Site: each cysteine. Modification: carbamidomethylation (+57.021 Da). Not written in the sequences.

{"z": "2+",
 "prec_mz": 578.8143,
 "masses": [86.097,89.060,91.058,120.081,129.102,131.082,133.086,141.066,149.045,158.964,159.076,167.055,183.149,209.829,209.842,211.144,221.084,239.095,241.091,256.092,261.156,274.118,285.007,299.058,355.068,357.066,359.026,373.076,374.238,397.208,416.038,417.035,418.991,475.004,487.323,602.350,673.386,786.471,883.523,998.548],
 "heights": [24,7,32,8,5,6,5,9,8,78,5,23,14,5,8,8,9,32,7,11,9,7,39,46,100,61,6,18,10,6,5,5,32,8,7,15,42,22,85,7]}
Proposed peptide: ASDPIADILGGK 99%
PTMs: none
Molecular formula: C50H85N13O18
Error: +0.4 ppm
Share of listed intensity explained: 31%
Backbone bonds with an ion: 8 of 11
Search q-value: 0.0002
From protein: DnaJ domain protein (NCAV_1766, A0A2K5ATI1)
Location: 75-86
Precursor neutral mass: 1155.614 Da
Fragment annotation: y9 (883.52); y7 (673.39); L/I immonium (86.10); y8 (786.47); y6 (602.35); b3-H2O (256.09); y4 (374.24); y3 (261.16); b2-H2O (141.07); y5 (487.32); y10 (998.55); a2 (131.08); int. DPIA (397.21); b2 (159.08); y1-H2O (129.10)

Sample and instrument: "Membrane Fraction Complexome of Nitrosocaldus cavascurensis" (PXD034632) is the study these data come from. The sample analysed here came from Candidatus Nitrosocaldus cavascurensis. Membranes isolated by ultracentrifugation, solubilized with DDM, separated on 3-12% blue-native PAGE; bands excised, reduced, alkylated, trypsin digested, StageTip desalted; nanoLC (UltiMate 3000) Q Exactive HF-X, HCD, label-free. Conditions of this sample: material: cell membrane fraction; medium: freshwater medium with 1 mM ammonium chloride and 1 mM pyruvate; setting: bioreactor batch culture at 68 °C, pH 7.0; extract: n-dodecyl-beta-D-maltoside solubilized membrane proteins, blue-native PAGE gel bands. The peptides result from digestion with trypsin. Note that fragments of known charge are reported as if singly charged.